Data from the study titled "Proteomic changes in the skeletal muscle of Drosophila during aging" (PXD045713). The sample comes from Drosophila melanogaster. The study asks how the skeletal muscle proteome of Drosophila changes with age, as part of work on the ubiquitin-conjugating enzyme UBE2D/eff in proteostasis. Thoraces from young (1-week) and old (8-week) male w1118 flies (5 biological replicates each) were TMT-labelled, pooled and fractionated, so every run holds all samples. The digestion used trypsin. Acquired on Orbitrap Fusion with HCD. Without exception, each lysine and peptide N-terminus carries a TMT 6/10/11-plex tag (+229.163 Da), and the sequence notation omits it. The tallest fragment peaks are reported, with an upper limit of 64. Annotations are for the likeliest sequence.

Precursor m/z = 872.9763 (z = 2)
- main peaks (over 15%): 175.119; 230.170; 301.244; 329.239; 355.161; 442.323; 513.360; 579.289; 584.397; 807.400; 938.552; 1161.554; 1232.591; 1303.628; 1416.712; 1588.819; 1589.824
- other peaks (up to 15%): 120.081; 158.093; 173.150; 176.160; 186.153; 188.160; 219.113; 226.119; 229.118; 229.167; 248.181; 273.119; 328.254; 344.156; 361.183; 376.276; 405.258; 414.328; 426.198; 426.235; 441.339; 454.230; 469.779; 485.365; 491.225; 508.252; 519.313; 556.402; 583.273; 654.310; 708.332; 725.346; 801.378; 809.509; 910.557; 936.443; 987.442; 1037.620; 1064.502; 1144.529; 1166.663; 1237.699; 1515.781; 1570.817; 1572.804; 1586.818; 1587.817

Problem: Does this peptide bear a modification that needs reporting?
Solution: No, nothing to report.

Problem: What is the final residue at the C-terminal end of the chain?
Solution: Arginine (R).

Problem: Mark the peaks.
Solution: 175.12: y1+ +R, 361.18: y3+ +AD, 508.25: y4+ +F, 579.29: y5+ +A, 708.33: y6+ +E, 807.40: y7+ +V, 936.44: y8+ +E, 1064.50: y9+ +Q, 1161.55: y10+ +P, 1232.59: y11+ +A, 1303.63: y12+ +A, 1416.71: y13+ +I, 329.24: b1+ +V, 442.32: b2+ +I, 513.36: b3+ +A, 584.40: b4+ +A, 809.51: b6+ +PQ, 938.55: b7+ +E, 1037.62: b8+ +V, 1166.66: b9+ +E, 1237.70: b10+ +A, 158.09: y1-NH3+, 273.12: y2-NH3+, 344.16: y3-NH3+, 491.23: y4-NH3+, 1144.53: y10-NH3+, 301.24: a1+, 414.33: a2+, 485.37: a3+, 556.40: a4+, 910.56: a7+, 219.11: internal-AF, 226.12: internal-PQ, 229.12: internal-EV, 355.16: internal-PQE, 426.20: internal-APQE, 454.23: internal-PQEV, 583.27: internal-PQEVE, 654.31: internal-PQEVEA, 120.08: imm. F, 230.17: tag ion

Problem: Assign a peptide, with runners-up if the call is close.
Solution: VIAAPQEVEAFADR (confidence 99%)

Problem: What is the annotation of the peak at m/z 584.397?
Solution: That's b4+ at m/z 584.397, in other words the first 4 residues (VIAA), charge 1+.

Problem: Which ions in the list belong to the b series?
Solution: b1, b2, b3, b4, b6, b7, b8, b9 and b10.

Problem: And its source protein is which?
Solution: Glycogen-binding subunit 76A (Gbs-76A, Q9VVY3), residues 275 to 288.

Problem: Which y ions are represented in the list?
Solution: y1, y3, y4, y5, y6, y7, y8, y9, y10, y11, y12 and y13.